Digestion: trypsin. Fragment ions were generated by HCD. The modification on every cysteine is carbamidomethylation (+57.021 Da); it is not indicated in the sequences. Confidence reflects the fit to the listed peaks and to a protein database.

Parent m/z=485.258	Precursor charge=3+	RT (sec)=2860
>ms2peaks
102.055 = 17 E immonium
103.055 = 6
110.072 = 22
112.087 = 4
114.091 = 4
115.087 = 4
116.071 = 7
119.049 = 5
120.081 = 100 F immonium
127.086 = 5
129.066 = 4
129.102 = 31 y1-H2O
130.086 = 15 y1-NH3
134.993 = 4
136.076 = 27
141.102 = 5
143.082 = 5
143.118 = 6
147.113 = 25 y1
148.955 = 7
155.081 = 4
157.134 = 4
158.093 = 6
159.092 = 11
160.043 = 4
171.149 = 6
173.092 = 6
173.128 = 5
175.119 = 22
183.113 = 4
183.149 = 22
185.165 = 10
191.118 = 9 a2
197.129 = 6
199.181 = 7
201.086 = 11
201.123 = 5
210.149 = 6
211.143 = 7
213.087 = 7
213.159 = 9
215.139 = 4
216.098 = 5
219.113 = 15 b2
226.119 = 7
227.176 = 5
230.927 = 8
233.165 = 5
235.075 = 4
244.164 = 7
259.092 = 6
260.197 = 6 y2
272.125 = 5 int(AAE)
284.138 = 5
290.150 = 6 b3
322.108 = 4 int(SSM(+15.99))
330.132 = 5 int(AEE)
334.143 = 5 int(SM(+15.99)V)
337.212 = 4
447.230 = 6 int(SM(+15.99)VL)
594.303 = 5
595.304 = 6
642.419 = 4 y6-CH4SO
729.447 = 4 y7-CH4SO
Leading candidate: FAAEEISSM(+15.99)VLIK
Probability: 0.90
Formula: C65H108N14O21S
Monoisotopic mass: 1452.7534 Da
Share of listed intensity explained: 43%
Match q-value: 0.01
Neutral mass: 1452.752 Da